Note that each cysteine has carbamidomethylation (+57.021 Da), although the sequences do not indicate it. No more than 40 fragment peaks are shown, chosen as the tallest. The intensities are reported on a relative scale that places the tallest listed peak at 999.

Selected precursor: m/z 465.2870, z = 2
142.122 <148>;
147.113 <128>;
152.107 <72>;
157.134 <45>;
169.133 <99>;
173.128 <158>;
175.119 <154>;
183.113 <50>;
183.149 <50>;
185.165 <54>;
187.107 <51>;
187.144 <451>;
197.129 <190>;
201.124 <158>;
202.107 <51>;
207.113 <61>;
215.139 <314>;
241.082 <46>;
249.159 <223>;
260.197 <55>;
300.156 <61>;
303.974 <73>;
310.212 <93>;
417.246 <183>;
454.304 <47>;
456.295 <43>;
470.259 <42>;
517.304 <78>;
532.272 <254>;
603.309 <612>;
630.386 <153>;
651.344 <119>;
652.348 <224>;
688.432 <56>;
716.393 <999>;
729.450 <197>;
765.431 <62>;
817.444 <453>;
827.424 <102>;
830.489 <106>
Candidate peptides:
#1 VTVLDAALK (confidence 0.99)
Theoretical neutral mass: 928.5593 Da | Precursor mass error: +0.1 ppm | Explained intensity: 17% | Cleavages seen: 6 of 8 | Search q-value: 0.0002 | Source protein: Ubiquitin carboxyl-terminal hydrolase (USP11, F6RW79) | Residues: 249-257 | Neutral mass: 928.559 Da
Fragment ions: 729.450 is y7 | 201.124 is b2 | 173.128 is a2 | 630.386 is y6 | 147.113 is y1 | 830.489 is y8 | 517.304 is y5 | 260.197 is y2 | 183.113 is b2-H2O

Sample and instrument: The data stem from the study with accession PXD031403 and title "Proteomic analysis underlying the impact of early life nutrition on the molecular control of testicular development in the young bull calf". organism=Bos taurus. Sample details: material: testes parenchyma. Digested with trypsin. Acquired on Q Exactive with HCD.